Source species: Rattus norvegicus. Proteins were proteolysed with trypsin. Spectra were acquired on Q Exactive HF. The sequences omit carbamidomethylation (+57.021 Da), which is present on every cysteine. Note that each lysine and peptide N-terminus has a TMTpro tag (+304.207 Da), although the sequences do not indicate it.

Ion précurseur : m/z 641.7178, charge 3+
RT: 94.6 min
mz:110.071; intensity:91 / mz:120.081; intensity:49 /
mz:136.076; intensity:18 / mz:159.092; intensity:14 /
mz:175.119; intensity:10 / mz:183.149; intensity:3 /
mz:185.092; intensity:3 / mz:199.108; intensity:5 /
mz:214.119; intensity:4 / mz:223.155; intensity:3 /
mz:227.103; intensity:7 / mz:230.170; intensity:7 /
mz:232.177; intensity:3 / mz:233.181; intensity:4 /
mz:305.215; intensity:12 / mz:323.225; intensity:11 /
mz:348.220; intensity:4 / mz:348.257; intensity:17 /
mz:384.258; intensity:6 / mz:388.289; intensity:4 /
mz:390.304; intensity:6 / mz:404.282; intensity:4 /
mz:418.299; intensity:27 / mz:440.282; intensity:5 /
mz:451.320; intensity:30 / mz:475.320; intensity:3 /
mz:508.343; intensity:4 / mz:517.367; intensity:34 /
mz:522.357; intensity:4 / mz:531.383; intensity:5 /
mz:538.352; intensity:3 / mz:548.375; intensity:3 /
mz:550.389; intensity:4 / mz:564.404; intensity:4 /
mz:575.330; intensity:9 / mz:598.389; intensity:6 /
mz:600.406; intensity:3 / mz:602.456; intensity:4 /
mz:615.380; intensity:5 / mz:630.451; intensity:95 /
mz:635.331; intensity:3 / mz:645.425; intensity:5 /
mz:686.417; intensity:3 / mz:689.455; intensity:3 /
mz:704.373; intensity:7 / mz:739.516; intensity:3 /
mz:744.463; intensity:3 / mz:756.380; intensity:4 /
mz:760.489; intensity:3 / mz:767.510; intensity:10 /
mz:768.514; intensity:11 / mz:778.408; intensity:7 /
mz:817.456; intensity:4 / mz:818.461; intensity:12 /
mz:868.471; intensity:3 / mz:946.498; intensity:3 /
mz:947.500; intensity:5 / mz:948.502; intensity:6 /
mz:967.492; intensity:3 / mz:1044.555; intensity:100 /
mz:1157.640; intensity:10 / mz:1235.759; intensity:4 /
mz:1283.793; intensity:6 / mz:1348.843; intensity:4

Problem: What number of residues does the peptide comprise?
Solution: Its length is 13 residues.

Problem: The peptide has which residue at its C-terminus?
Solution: Arginine, symbol R.

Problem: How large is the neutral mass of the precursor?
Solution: Multiplying (m/z − 1.00728) by 3 gives a neutral mass of 1922.132 Da.

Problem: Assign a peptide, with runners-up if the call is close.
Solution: IVLHLPEIETWLR
Assignment confidence: 0.99

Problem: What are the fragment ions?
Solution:
110.071: Imm-H
159.092: Imm-W
175.119: y1
199.108: int(PE-CO)
227.103: int(PE)
305.215: tag ion
384.258: b4(2+)
390.304: a1
418.299: b1
517.367: b2
575.330: y4
602.456: a3
630.451: b3
704.373: y5
739.516: a4
767.510: b4
817.456: y6
946.498: y7

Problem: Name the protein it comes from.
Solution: A-kinase anchor protein 6 (Akap6, Q9WVC7), residues 68 to 80.

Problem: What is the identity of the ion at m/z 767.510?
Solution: The annotation at m/z 767.510 is b4, which stands for the first 4 residues (IVLH), charge 1+.